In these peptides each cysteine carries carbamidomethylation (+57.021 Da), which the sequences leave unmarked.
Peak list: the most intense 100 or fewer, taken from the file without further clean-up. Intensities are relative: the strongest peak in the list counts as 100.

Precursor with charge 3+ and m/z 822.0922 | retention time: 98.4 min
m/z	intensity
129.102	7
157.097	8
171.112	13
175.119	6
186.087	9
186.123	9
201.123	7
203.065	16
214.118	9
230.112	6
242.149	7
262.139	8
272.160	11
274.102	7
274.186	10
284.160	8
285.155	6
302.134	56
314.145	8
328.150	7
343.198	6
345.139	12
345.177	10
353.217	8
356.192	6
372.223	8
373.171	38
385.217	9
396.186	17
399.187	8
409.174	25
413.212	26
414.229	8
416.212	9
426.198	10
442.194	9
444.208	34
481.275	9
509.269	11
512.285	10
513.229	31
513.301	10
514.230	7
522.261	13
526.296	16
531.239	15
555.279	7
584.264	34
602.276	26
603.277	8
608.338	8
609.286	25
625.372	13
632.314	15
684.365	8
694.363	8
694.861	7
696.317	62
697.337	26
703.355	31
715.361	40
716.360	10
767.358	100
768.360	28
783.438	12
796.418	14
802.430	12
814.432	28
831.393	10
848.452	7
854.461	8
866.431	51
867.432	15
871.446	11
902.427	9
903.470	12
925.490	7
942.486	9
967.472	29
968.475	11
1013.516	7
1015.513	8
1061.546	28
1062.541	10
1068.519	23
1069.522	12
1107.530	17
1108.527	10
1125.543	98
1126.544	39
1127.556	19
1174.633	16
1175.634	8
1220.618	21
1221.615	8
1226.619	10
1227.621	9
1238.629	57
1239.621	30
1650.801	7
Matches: {"SDVAASALVGAANVLGTTVASSLM[+15.9949]DK": 0.99}
Mods: oxidation on M24 | Formula: C103H178N28O39S | Theoretical neutral mass: 2463.2527 Da | Error: +0.9 ppm | Explained intensity: 79% | Bond coverage: 22 of 25 | Taxon: Marchantia polymorpha
Peak identities: 262.139 = y2 +DK; 409.174 = y3 +M[+15.9949]; 522.261 = y4 +L; 609.286 = y5 +S; 696.317 = y6 +S; 767.358 = y7 +A; 866.431 = y8 +V; 967.472 = y9 +T; 1068.519 = y10 +T; 1125.543 = y11 +G; 1238.629 = y12 +L; 203.065 = b2 +SD; 302.134 = b3 +V; 373.171 = b4 +A; 444.208 = b5 +A; 531.239 = b6 +S; 602.276 = b7 +A; 715.361 = b8 +L; 814.432 = b9 +V; 871.446 = b10 +G; 942.486 = b11 +A; 1013.516 = b12 +A; 1226.619 = b14 +NV; 129.102 = y1-H2O; 703.355 = y7-CH4SO; 802.430 = y8-CH4SO; 903.470 = y9-CH4SO; 1061.546 = y11-CH4SO; 1107.530 = y11-H2O; 1174.633 = y12-CH4SO; 1220.618 = y12-H2O; 426.198 = b5-H2O; 513.229 = b6-H2O; 584.264 = b7-H2O; 796.418 = b9-H2O; 345.177 = a4; 416.212 = a5; 157.097 = internal-VG; 171.112 = internal-VA; 186.087 = internal-AN; 186.123 = internal-NV-CO; 201.123 = internal-TV; 214.118 = internal-NV; 230.112 = internal-AAS; 242.149 = internal-VAA; 272.160 = internal-SAL; 285.155 = internal-ANV; 314.145 = internal-GAAN; 343.198 = internal-ASAL; 356.192 = internal-AANV; 514.230 = b6-H2O 13C; 603.277 = b7 13C; 716.360 = b8 13C; 768.360 = y7 13C; 867.432 = y8 13C; 968.475 = y9 13C; 1062.541 = y11-CH4SO 13C; 1069.522 = y10 13C; 1108.527 = y11-H2O 13C; 1126.544 = y11 13C; 1127.556 = y11 13C2; 1175.634 = y12-CH4SO 13C; 1221.615 = y12-H2O 13C; 1227.621 = b14 13C; 1239.621 = y12 13C

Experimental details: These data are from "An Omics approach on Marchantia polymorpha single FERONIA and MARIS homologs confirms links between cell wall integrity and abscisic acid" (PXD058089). The specimen is from Marchantia polymorpha. Experimental condition: run type: fraction series; material: thallus with rhizoids; pooled conditions: Tak-1, Tak-2, Mpfer-1, Mpmri-1; extract: strong cation exchange fractionation; fraction: SCX fraction 6. The enzyme used for digestion was trypsin. Run on Q Exactive Plus, fragmented with HCD.